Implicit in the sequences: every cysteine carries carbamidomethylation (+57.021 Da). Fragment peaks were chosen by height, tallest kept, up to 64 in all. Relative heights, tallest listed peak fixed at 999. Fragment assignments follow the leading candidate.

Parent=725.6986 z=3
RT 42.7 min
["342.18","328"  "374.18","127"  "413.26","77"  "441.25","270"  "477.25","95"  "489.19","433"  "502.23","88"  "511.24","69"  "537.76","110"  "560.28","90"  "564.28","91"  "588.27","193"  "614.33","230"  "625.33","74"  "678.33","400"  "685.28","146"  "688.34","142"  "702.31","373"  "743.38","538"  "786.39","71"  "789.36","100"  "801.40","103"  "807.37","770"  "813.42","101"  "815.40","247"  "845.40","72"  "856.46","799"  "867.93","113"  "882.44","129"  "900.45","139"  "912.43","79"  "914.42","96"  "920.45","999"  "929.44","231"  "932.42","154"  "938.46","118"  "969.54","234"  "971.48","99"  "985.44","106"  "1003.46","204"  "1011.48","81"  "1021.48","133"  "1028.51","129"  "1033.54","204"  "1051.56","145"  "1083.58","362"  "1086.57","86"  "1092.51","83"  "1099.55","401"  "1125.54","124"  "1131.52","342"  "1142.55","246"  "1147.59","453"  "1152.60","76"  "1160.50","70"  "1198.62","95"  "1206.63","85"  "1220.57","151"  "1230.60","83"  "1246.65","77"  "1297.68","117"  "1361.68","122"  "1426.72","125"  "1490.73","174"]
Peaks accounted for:
y7: 920.45
y6: 807.37
y9: 1147.59
y5: 678.33
int PFEDVN: 702.31
y9-CH4SO: 1083.58
b3: 342.18
b4: 441.25
b10: 1142.55
y8-CH4SO: 969.54
b8: 929.44
y5-CH4SO: 614.33
y8: 1033.54
int PFEDV: 588.27
y12: 1490.73
b9: 1028.51
int PFE: 374.18
y12-CH4SO: 1426.72
b10-NH3: 1125.54
y11: 1361.68
y11-CH4SO: 1297.68
y14^2: 867.93
y6-H2O: 789.36
y4: 564.28
b9-NH3: 1011.48
y10: 1246.65
Candidates:
1. NLNVPFEDVNILENEM[Oxidation]LR	0.99
Formula: C94H151N25O32S
Calculated mass: 2174.0678 Da
Share of listed intensity explained: 52%
Observed mass: 2174.074 Da

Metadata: The sample material stems from Arabidopsis thaliana. Sample details: strain: Col-0; time: 2.5 weeks growth; medium: soil, 16 hour photoperiod. Protein digestion was performed with trypsin. Mass spectrometer used: Q Exactive.